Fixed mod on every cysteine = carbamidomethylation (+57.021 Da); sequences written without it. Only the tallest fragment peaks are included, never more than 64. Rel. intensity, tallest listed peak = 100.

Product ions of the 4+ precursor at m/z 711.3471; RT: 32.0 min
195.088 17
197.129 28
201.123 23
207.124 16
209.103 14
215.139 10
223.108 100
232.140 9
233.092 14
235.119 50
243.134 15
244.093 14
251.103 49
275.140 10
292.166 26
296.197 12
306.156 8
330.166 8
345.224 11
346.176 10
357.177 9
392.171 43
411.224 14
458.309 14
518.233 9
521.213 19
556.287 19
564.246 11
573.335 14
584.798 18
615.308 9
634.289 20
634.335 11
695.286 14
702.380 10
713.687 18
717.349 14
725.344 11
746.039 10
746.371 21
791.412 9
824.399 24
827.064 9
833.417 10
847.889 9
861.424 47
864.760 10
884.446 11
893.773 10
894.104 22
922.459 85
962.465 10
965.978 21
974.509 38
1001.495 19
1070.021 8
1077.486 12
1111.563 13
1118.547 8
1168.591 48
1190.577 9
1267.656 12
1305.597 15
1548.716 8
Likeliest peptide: YSIENPHAYADSNLVGHLNILEGCR (0.99)
PTMs: only the fixed ones | Theoretical neutral mass: 2841.3504 Da | Precursor mass error: +3.1 ppm | Observed mass: 2841.359 Da | Residues whose order the peaks leave open: E4-N5, A10-D11, S12-L14, N19-L21, G23-R25
Peak identities:
int(GH) 195.09
int(SI) 201.12
int(PH-CO) 207.12
int(HA) 209.10
int(IE-CO) 215.14
a2 223.11
b2-H2O 233.09
int(PH) 235.12
int(IE) 243.13
int(EN) 244.09
b2 251.10
int(PHA) 306.16
int(SIE) 330.17
b3-H2O 346.18
int(IEN) 357.18
y3 392.17
y4 521.21
y9++ 556.29
y10++ 584.80
y11++ 634.34
y19+++ 713.69
y20+++ 746.04
y20+++ isotope 746.37
y14++ 791.41
y22+++ 827.06
y7 861.42
y23+++ 864.76
y16++ 884.45
y24+++ 893.77
y24+++ isotope 894.10
y17++ 965.98
y8 974.51
y18++ 1001.50
y19++ 1070.02
y9 1111.56
y20++ 1118.55
y10 1168.59
y11 1267.66

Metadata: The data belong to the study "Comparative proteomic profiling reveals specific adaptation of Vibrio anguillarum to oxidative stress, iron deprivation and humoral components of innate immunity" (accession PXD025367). The sample material stems from Vibrio anguillarum. Proteolysis: trypsin. MS instrument: Q Exactive | fragmentation: HCD.